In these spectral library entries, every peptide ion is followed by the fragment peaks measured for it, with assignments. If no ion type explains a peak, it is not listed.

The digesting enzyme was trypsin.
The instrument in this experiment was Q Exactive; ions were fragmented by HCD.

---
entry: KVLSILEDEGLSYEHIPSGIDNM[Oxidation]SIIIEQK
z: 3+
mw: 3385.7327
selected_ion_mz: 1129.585
MZ: [251.150, 257.160, 258.144, 267.108, 275.171, 296.196, 313.259, 314.206, 323.243, 341.254, 386.203, 404.213, 410.275, 428.286, 470.224, 513.375, 517.203, 517.297, 523.360, 541.370, 626.460, 630.380, 654.454, 780.898, 781.399, 783.496, 830.498, 857.436, 857.938, 898.522, 913.980, 914.479, 1027.574, 1091.576, 1197.671, 1206.600, 1284.707, 1496.794, 1497.796, 1560.791, 1561.795, 1576.806, 1577.812, 1713.871, 1714.877, 1826.946, 1827.953]
y: [8, 15, 26, 10, 23, 12, 10, 9, 13, 23, 31, 22, 8, 11, 11, 17, 9, 33, 11, 28, 8, 26, 17, 11, 16, 8, 8, 56, 85, 12, 17, 28, 14, 20, 11, 9, 8, 53, 57, 94, 100, 33, 42, 8, 11, 12, 18]
ann: ["int HI", "y2-18", "y2-17", "int EH", "y2", "int LSI-18", "a3", "int LSI", "b3-18", "b3", "y3-18", "y3", "b4-18", "b4", "int PSGID", "a5", "int SYEH", "y4", "b5-18", "b5", "a6", "y5", "b6", "y14^2", "y14^2 13C", "b7", "y7", "b15^2", "b15^2 13C", "b8", "b16^2", "b16^2 13C", "b9", "y9", "b11", "y10", "b12", "y14-64", "y14-64 13C", "y14", "y14 13C", "b14", "b14 13C", "b15", "b15 13C", "b16", "b16 13C"]
Estimated confidence: very high

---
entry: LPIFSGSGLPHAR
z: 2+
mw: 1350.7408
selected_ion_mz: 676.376
MZ: [110.071, 120.081, 175.119, 183.149, 207.112, 211.144, 233.164, 235.107, 235.119, 246.155, 261.159, 296.233, 306.155, 306.217, 324.227, 358.212, 383.214, 441.232, 443.301, 445.245, 463.240, 471.295, 480.267, 505.762, 514.766, 558.328, 571.307, 593.351, 610.829, 619.834, 650.371, 731.407, 737.403, 759.400, 794.425, 863.450, 864.436, 881.456, 1010.514, 1011.501, 1028.525, 1141.610, 1238.662]
y: [6, 11, 11, 88, 2, 100, 5, 3, 5, 4, 4, 2, 1, 4, 14, 15, 2, 2, 6, 3, 8, 6, 30, 2, 6, 2, 2, 2, 2, 18, 11, 2, 11, 3, 28, 2, 2, 58, 3, 3, 71, 23, 3]
ann: ["immonium H", "immonium F", "y1", "a2", "int FS-28", "b2", "int IF-28", "int FS", "int PH", "y2", "int IF", "a3", "int PHA", "b3-18", "b3", "int PIF", "y3", "y9^2", "a4", "int PIFS", "y4-17", "b4", "y4", "y10-18^2", "y10^2", "b5", "y11^2", "y5", "y12-18^2", "y12^2", "y6", "a8", "y7", "b8", "y8", "y9-18", "y9-17", "y9", "y10-18", "y10-17", "y10", "y11", "y12"]
Estimated confidence: very high

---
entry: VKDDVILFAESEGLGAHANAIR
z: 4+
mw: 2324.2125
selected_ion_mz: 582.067
MZ: [171.113, 173.092, 175.119, 189.087, 191.118, 199.071, 201.087, 217.082, 219.113, 274.103, 288.203, 330.129, 341.193, 405.223, 443.213, 458.225, 461.765, 473.284, 490.276, 544.320, 545.791, 554.797, 557.295, 598.312, 653.828, 654.330, 662.834, 670.377, 681.380, 698.352, 752.416, 771.888, 783.461, 809.437, 930.529, 979.547]
y: [15, 18, 39, 15, 24, 15, 28, 24, 24, 26, 14, 20, 22, 34, 23, 22, 20, 27, 72, 45, 16, 21, 33, 59, 19, 21, 31, 63, 60, 35, 30, 15, 45, 100, 15, 33]
ann: ["int GL", "int AE-28", "y1", "int ES-28", "int FA-28", "int ES-18", "int AE", "int ES", "int FA", "int SEG", "y2", "int DDV", "y6^2", "y8^2", "int DDVI", "b4", "y9^2", "y4", "y10^2", "y5", "y11-18^2", "y11^2", "b5", "y12^2", "y13-18^2", "y13-18^2 13C", "y13^2", "b6", "y6", "y14^2", "y7", "y15^2", "b7", "y8", "b8", "y10"]
Estimated confidence: high

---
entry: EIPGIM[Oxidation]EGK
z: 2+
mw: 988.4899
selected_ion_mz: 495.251
MZ: [70.066, 84.045, 84.081, 86.097, 101.108, 102.055, 127.086, 129.102, 130.086, 147.112, 155.081, 186.123, 204.134, 215.139, 225.123, 243.133, 268.165, 333.177, 342.189, 365.183, 374.188, 415.200, 416.212, 480.211, 529.297, 544.243, 586.320, 593.294, 650.316, 683.370, 747.365]
y: [49, 7, 48, 75, 5, 9, 3, 51, 7, 13, 12, 5, 22, 96, 6, 12, 4, 3, 22, 4, 100, 6, 4, 8, 3, 4, 6, 3, 15, 18, 22]
ann: ["immonium P", "immonium E-18", "immonium K-17", "immonium L/I", "immonium K", "a1", "int PG-28", "y1-18", "y1-17", "y1", "int PG", "y2-18", "y2", "a2", "b2-18", "b2", "int IPG", "y3", "y7-64^2", "y7-18^2", "y7^2", "int PGIM[Oxidation]", "y4-64", "y4", "y5-64", "int PGIM[Oxidation]E", "y6-64", "y5", "y6", "y7-64", "y7"]
Estimated confidence: very high

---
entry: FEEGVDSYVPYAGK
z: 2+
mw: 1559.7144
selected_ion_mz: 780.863
MZ: [120.081, 129.102, 130.086, 136.075, 147.112, 157.097, 169.060, 186.123, 187.071, 204.134, 233.128, 241.081, 249.123, 251.102, 258.144, 259.092, 261.123, 268.128, 272.123, 275.171, 277.118, 286.139, 298.102, 316.113, 332.160, 348.118, 350.170, 366.129, 389.181, 401.165, 406.160, 438.234, 463.181, 465.197, 534.255, 535.287, 562.250, 634.354, 797.417, 884.449, 999.476, 1098.546, 1155.567, 1284.609]
y: [48, 8, 2, 8, 4, 1, 2, 2, 6, 12, 7, 3, 47, 2, 2, 4, 8, 3, 2, 23, 39, 3, 2, 5, 13, 5, 1, 5, 4, 2, 6, 7, 6, 4, 5, 100, 2, 12, 5, 8, 17, 2, 7, 5]
ann: ["immonium F", "y1-18", "y1-17", "immonium Y", "y1", "int GV", "int EG-18", "y2-18", "int EG", "y2", "int PY-28", "int EE-18", "a2", "int SY", "y3-17", "int EE", "int PY", "int EGV-18", "int GVD", "y3", "b2", "int EGV", "int EEG-18", "int EEG", "int PYA", "int DSY-18", "int SYV", "int DSY", "int PYAG", "int EGVD", "b3", "y4", "b4", "int VDSY", "a5", "y5", "b5", "y6", "y7", "y8", "y9", "y10", "y11", "y12"]
Estimated confidence: very high